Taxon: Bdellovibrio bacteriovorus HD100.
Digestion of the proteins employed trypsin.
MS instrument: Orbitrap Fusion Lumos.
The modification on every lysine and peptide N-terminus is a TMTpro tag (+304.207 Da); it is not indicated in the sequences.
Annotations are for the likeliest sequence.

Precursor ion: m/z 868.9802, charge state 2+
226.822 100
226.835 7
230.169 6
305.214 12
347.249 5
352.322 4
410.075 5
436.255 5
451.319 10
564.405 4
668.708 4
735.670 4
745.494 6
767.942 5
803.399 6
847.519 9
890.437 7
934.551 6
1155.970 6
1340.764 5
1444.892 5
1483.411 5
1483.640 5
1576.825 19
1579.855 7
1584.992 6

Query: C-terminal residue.
Lysine (K)

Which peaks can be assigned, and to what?
451.319 -> y1 +K, 564.405 -> y2 +L, 847.519 -> y5 +PGE, 934.551 -> y6 +S, 436.255 -> b1 +M, 803.399 -> b4 +FGY, 890.437 -> b5 +S, 305.214 -> tag ion

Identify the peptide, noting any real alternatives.
MFGYSPGELK 99%

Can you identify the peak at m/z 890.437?
Ion b5 is the peak at m/z 890.437: the first 5 residues (MFGYS), charge 1+.

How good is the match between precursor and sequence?
The calculated m/z equals 868.9805; accordingly, the error equals -0.3 ppm.